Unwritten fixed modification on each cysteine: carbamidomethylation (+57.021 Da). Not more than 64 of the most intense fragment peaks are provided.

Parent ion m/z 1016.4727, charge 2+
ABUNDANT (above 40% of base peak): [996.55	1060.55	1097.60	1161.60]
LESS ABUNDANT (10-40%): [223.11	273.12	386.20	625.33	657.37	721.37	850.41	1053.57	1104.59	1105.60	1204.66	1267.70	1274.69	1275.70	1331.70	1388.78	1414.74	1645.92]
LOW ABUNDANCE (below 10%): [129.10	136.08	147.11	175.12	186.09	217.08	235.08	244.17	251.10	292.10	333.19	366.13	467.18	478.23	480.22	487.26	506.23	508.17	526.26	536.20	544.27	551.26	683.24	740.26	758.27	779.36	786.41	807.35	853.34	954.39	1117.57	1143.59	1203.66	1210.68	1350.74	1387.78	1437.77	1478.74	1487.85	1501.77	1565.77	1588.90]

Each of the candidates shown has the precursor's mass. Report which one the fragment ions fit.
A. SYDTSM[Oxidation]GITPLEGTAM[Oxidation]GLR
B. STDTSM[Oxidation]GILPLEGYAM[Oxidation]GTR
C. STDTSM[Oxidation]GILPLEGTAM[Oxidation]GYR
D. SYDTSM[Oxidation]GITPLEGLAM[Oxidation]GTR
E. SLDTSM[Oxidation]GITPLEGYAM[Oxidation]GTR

Answer: D

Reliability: firm, 99%
Labelled peaks: y10 1060.55, y11 1161.60, y10-CH4SO 996.55, y11-CH4SO 1097.60, y13 1331.70, y13-CH4SO 1267.70, y12+i 1275.70, y12 1274.69, y7 721.37, y8 850.41, a2 223.11, y7-CH4SO 657.37, y14-CH4SO 1414.74, y12-CH4SO 1210.68, y5 551.26, y14 1478.74, b3 366.13, y15-CH4SO 1501.77, b7-H2O 740.26, y8-CH4SO 786.41, y3 333.19, imm(Y) 136.08, b5-H2O 536.20, b4 467.18, y15 1565.77, b2 251.10, y11-H2O 1143.59, b7 758.27, y4 480.22, internal DT 217.08, b6-H2O 683.24, internal SM[Oxidation] 235.08, b8-H2O 853.34, y1 175.12, y5-CH4SO 487.26, internal SM[Oxidation]G 292.10, b8-CH4SO 807.35, b9-H2O 954.39